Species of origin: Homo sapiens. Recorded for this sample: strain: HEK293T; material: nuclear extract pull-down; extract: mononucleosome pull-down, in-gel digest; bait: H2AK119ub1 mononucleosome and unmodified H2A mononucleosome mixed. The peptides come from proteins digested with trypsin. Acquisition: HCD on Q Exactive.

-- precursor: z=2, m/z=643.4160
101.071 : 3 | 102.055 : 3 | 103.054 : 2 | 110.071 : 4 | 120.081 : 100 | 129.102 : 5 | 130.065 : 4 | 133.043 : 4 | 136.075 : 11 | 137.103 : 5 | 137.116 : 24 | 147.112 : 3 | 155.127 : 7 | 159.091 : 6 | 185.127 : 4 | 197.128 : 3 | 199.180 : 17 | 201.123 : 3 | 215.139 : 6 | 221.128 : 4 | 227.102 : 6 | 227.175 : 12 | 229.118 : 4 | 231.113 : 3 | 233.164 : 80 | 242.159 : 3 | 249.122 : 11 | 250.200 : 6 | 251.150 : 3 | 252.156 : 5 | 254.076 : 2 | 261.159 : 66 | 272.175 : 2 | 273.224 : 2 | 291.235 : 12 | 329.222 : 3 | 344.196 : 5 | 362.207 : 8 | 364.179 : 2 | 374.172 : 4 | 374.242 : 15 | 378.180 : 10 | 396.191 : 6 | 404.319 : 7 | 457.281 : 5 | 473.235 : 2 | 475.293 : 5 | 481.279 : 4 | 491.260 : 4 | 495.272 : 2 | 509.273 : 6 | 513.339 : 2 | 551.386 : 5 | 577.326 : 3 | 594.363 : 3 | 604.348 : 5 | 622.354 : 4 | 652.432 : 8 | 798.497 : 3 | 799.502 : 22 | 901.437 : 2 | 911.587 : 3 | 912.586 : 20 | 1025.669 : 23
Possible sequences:
1. FLLLFTFLK[Label:13C(6)15N(2)]K[Label:13C(6)15N(2)] - 99%
Elemental formula: C55[13C]12H104N8[15N]4O12
Monoisotopic mass: 1284.8181 Da
Error: -0.5 ppm
Share of listed intensity explained: 78%
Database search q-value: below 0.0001
From protein: ATP-dependent RNA helicase DDX18 (DDX18, Q9NVP1)
Position in protein: 413-422
Protein's organism: Homo sapiens
Observed mass: 1284.817 Da
Residues the ladder does not order: F1-L2
What each peak is:
101.071 : 3 none | 102.055 : 3 none | 103.054 : 2 none | 110.071 : 4 none | 120.081 : 100 Imm-F | 129.102 : 5 none | 130.065 : 4 none | 133.043 : 4 none | 136.075 : 11 none | 137.103 : 5 none | 137.116 : 24 y(1)-H2O | 147.112 : 3 none | 155.127 : 7 y(1) | 159.091 : 6 none | 185.127 : 4 none | 197.128 : 3 none | 199.180 : 17 LL-CO internal | 201.123 : 3 none | 215.139 : 6 none | 221.128 : 4 FT-CO internal | 227.102 : 6 none | 227.175 : 12 LL internal | 229.118 : 4 none | 231.113 : 3 FT-H2O internal | 233.164 : 80 a(2) | 242.159 : 3 none | 249.122 : 11 FT internal | 250.200 : 6 LK[Label:13C(6)15N(2)] internal | 251.150 : 3 none | 252.156 : 5 none | 254.076 : 2 none | 261.159 : 66 b(2) | 272.175 : 2 none | 273.224 : 2 y(2)-H2O | 291.235 : 12 y(2) | 329.222 : 3 none | 344.196 : 5 LFT-H2O internal | 362.207 : 8 LFT internal | 364.179 : 2 none | 374.172 : 4 none | 374.242 : 15 b(3) | 378.180 : 10 FTF-H2O internal | 396.191 : 6 FTF internal | 404.319 : 7 y(3) | 457.281 : 5 none | 473.235 : 2 none | 475.293 : 5 LLFT internal | 481.279 : 4 none | 491.260 : 4 none | 495.272 : 2 none | 509.273 : 6 LFTF internal | 513.339 : 2 y(8)++ | 551.386 : 5 y(4) | 577.326 : 3 none | 594.363 : 3 none | 604.348 : 5 none | 622.354 : 4 none | 652.432 : 8 y(5) | 798.497 : 3 none | 799.502 : 22 y(6) | 901.437 : 2 none | 911.587 : 3 none | 912.586 : 20 y(7) | 1025.669 : 23 y(8)